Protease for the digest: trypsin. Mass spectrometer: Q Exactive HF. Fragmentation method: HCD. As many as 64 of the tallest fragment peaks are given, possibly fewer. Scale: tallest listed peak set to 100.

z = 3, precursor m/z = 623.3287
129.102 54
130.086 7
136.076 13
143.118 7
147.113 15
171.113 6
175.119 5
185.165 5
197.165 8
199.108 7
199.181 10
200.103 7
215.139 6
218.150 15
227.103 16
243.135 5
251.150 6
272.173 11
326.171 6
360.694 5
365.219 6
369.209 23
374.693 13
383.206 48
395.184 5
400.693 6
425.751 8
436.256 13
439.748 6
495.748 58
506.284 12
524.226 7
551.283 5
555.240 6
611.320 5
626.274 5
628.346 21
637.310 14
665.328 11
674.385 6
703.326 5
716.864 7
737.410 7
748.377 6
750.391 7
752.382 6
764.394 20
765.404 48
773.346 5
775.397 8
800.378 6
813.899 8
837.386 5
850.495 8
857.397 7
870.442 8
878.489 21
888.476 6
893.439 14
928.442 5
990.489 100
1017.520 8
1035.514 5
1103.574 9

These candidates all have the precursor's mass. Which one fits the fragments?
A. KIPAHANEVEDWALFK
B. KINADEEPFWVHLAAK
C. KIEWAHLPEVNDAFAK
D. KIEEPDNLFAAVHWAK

C - KIEWAHLPEVNDAFAK. Per candidate, the matched b and y ions number 3 for A, 7 for B, 20 for C and 4 for D.

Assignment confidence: high
Peak labels:
mz,ion
129.102,y1-H2O
130.086,y1-NH3
147.113,y1
199.108,internal PE-CO
215.139,internal IE-CO
218.150,y2
227.103,internal PE
243.135,internal IE
251.150,internal HL
326.171,internal PEV
365.219,y3
374.693,b6-NH3²⁺
383.206,b6²⁺
395.184,internal WAH
436.256,y4
439.748,b7²⁺
495.748,y9²⁺
524.226,internal EWAH
551.283,y5
555.240,internal PEVND
611.320,b5-NH3
626.274,internal PEVNDA
628.346,b5
665.328,y6
716.864,b12²⁺
737.410,a6
748.377,b6-NH3
752.382,b13²⁺
764.394,y7
765.404,b6
813.899,y14²⁺
850.495,a7
870.442,y15²⁺
878.489,b7
893.439,y8
990.489,y9
1103.574,y10